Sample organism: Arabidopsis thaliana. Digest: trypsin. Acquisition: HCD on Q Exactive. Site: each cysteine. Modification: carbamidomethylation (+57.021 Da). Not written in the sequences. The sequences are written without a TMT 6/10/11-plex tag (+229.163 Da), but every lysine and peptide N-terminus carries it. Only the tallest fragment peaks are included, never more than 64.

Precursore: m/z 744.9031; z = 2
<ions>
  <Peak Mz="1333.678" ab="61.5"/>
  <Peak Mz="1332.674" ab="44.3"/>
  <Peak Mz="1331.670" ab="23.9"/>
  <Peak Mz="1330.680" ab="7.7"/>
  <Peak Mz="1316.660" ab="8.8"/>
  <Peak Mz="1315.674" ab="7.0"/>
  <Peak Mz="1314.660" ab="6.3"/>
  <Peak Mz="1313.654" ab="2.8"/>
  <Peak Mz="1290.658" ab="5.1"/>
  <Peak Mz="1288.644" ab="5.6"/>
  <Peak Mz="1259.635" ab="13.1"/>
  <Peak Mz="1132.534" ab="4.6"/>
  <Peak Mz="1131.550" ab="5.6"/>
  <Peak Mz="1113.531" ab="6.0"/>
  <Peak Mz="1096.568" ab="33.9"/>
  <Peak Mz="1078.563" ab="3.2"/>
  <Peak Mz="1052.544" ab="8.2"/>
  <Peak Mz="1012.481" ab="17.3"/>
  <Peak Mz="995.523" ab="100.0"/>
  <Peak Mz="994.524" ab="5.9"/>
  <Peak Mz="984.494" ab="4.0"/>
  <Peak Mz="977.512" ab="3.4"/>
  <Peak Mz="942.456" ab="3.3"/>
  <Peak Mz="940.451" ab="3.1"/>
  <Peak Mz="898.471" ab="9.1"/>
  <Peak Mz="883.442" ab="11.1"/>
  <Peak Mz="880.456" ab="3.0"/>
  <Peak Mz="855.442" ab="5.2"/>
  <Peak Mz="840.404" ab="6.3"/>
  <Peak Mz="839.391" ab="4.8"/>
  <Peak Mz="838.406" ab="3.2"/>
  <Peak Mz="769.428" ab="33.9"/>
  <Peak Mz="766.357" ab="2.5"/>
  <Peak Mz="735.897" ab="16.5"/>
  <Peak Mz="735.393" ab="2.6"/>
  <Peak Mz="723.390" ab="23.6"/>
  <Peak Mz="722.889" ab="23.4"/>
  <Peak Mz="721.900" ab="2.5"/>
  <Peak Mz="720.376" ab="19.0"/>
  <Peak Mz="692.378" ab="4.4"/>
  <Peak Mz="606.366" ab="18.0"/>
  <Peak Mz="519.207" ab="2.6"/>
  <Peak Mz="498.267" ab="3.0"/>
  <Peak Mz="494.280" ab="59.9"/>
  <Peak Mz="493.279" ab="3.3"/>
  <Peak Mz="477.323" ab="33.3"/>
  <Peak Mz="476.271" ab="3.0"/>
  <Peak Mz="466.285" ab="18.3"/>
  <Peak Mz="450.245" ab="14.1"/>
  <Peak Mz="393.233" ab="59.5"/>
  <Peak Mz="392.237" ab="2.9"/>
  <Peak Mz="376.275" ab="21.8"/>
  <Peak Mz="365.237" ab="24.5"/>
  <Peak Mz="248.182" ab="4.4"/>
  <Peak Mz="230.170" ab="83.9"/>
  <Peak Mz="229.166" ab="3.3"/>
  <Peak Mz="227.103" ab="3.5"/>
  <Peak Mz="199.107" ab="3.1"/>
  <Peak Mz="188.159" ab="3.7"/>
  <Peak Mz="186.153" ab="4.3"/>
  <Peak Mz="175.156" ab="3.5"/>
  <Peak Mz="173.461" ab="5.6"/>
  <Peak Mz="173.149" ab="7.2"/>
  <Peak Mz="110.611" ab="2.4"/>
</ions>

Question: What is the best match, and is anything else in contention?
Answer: YTPEYETK [0.99]

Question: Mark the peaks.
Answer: y6 = 995.523, intact tag = 230.170, b2 = 494.280, b1 = 393.233, y4 = 769.428, y7 = 1096.568, y2 = 477.323, a1 = 365.237, y1 = 376.275, b4 = 720.376, a2 = 466.285, y3 = 606.366, b6 = 1012.481, precursor-H2O++ = 735.897, b5 = 883.442, y5 = 898.471, b7 = 1113.531, a5 = 855.442, a4 = 692.378, internal PE = 227.103, y6-H2O = 977.512, y7-H2O = 1078.563, internal TP = 199.107, b2-H2O = 476.271, y6++ = 498.267, y5-H2O = 880.456, internal PEYE = 519.207

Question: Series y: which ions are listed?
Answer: y1, y2, y3, y4, y5, y6 and y7.

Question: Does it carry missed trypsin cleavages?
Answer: It has none.

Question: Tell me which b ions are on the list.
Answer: b1, b2, b4, b5, b6 and b7.